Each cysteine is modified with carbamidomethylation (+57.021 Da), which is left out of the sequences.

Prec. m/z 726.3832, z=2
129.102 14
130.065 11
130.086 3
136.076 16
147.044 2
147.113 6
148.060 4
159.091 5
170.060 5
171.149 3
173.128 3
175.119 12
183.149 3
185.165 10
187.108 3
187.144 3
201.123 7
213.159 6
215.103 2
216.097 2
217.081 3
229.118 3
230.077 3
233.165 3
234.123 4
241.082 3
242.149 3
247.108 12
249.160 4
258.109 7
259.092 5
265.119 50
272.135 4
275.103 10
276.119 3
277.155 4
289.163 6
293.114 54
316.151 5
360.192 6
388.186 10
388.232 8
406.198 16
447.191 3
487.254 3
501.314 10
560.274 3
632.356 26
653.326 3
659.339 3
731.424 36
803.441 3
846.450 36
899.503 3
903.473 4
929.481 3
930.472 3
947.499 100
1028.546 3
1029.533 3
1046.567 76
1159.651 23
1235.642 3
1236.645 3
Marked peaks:
175.12 → y1
289.16 → y2
388.23 → y3
501.31 → y4
632.36 → y5
731.42 → y6
846.45 → y7
947.50 → y8
1046.57 → y9
1159.65 → y10
293.11 → b2
406.20 → b3
272.14 → y2-NH3
929.48 → y8-H2O
930.47 → y8-NH3
1029.53 → y9-NH3
275.10 → b2-H2O
388.19 → b3-H2O
487.25 → b4-H2O
265.12 → a2
173.13 → internal-VT-CO
185.17 → internal-IV-CO
187.11 → internal-DV-CO
201.12 → internal-VT
213.16 → internal-IV
215.10 → internal-DV
217.08 → internal-TD
249.16 → internal-YI-CO
277.16 → internal-YI
316.15 → internal-VTD
447.19 → internal-TDVM
136.08 → immonium Y
Interpretation: EYIVTDVMIVNR 0.99
Molecular formula: C64H106N16O20S
Monoisotopic mass: 1450.7490 Da
Matched intensity: 80%
Backbone bonds with an ion: 10 of 11
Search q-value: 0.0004
Order not shown by the fragments: E1-Y2

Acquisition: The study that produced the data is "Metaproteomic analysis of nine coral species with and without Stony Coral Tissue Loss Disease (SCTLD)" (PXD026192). Experimental condition: organism: Meandrina meandrites; material: coral nubbin (tissue with skeleton). The proteins were cleaved with trypsin. The peptides were measured on Orbitrap Fusion Lumos.